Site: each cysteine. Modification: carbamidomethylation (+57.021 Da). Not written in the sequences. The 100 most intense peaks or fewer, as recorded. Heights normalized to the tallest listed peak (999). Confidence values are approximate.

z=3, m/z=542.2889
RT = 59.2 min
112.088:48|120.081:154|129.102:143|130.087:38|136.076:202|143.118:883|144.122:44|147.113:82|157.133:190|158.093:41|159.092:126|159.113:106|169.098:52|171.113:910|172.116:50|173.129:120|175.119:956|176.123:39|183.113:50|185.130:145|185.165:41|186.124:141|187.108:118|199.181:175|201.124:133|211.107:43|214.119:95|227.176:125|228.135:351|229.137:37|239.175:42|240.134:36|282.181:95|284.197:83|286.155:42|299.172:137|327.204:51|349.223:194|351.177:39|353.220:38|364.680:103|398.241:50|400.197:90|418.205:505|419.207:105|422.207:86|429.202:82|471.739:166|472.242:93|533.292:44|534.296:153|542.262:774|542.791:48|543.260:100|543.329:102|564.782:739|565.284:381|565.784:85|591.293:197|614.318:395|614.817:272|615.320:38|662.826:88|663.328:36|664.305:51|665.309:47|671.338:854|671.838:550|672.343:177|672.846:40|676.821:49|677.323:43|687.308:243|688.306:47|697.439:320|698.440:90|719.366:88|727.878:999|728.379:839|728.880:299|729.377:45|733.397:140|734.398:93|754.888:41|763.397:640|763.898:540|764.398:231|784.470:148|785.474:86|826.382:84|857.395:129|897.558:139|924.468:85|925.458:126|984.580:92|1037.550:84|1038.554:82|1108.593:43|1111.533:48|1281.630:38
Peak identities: 175.12 (y1+ +R); 418.21 (y3+ +QD); 687.31 (y6+ +PGD); 422.21 (y7++ +R); 471.74 (y8++ +V); 564.78 (y9++ +W); 614.32 (y10++ +V); 671.34 (y11++ +N); 727.88 (y12++ +L); 763.40 (y13++ +A); 171.11 (b2+ +VA); 284.20 (b3+ +L); 398.24 (b4+ +N); 158.09 (y1-NH3+); 400.20 (y3-H2O+); 826.38 (y7-NH3+); 924.47 (y8-H2O+); 925.46 (y8-NH3+); 1111.53 (y9-NH3+); 662.83 (y11-NH3++); 719.37 (y12-NH3++); 754.89 (y13-NH3++); 143.12 (a2+); 157.13 (int AL-CO); 185.13 (int AL); 186.12 (int NV-CO); 214.12 (int NV); 228.14 (int LN); 286.16 (int VW); 299.17 (int ALN); 327.20 (int LNV); 112.09 (imm R-NH3); 159.09 (imm W); 144.12 (a2+ isotope); 172.12 (b2+ isotope); 176.12 (y1+ isotope); 229.14 (int LN isotope); 419.21 (y3+ isotope); 472.24 (y8++ isotope); 565.28 (y9++ isotope); 565.78 (y9++ 2nd isotope); 614.82 (y10++ isotope); 615.32 (y10++ 2nd isotope); 663.33 (y11-NH3++ isotope); 671.84 (y11++ isotope); 672.34 (y11++ 2nd isotope); 672.85 (y11++ 3rd isotope); 688.31 (y6+ isotope); 728.38 (y12++ isotope); 728.88 (y12++ 2nd isotope); 729.38 (y12++ 3rd isotope); 763.90 (y13++ isotope); 764.40 (y13++ 2nd isotope)
Best hit: VALNVWVRPGDQDR, high
Error: -2.0 ppm; Matched intensity: 72%; Bonds covered: 10 of 13; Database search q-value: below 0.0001; From protein: Aminopeptidase N (Pden_4053, A1B9C5); Taxon: Paracoccus denitrificans
Likely also present: VSLSPQIIAR (2+, m/z 542.33): 187.11 (b2+); 697.44 (y6+); 784.47 (y7+); 897.56 (y8+); 984.58 (y9+)

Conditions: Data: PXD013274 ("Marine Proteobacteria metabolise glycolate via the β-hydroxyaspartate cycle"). Source organism: Paracoccus denitrificans PD1222. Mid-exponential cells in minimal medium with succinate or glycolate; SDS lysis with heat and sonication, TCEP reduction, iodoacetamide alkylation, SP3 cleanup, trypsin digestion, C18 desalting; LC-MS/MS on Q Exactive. Sample details: strain: PD1222; material: cells; time: mid-exponential phase; extract: SDS lysate, tryptic peptides (SP3). Peptides were generated by digestion with trypsin. Instrument for these spectra: Q Exactive.